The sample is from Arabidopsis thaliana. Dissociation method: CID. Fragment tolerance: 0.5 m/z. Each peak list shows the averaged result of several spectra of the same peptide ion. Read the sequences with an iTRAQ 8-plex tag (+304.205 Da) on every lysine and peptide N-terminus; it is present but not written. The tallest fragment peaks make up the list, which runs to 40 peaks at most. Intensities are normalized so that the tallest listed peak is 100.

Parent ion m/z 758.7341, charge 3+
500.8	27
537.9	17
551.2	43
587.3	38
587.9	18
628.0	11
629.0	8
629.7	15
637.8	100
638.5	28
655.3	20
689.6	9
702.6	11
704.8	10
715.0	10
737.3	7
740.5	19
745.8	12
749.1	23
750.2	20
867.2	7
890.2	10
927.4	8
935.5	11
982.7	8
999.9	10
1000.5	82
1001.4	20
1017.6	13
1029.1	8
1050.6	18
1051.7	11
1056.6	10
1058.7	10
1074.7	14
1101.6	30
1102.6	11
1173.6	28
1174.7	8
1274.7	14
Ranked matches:
- AIVNSDLGVTPNN(+0.98)DGDVIR, 50%
- AIVNSDLGVTPN(+0.98)NDGDVIR, 40%
The site of the modification is ambiguous.
From protein: Ribosome-recycling factor, chloroplastic (RRF, Q9M1X0)
Peak annotations (best match):
- b10^2, 637.8
- y9, 1000.5
- y10^2, 551.2
- b9^2, 587.3
- y10, 1101.6
- b9, 1173.6
- y9^2, 500.8
- y9 isotope, 1001.4
- b18^2, 1050.6
- b10, 1274.7
- b8, 1074.7
- b7, 1017.6
- b16-H2O^2, 935.5
- y10 isotope, 1102.6
- b4, 702.6
- b8-H2O, 1056.6
- b9 isotope, 1174.7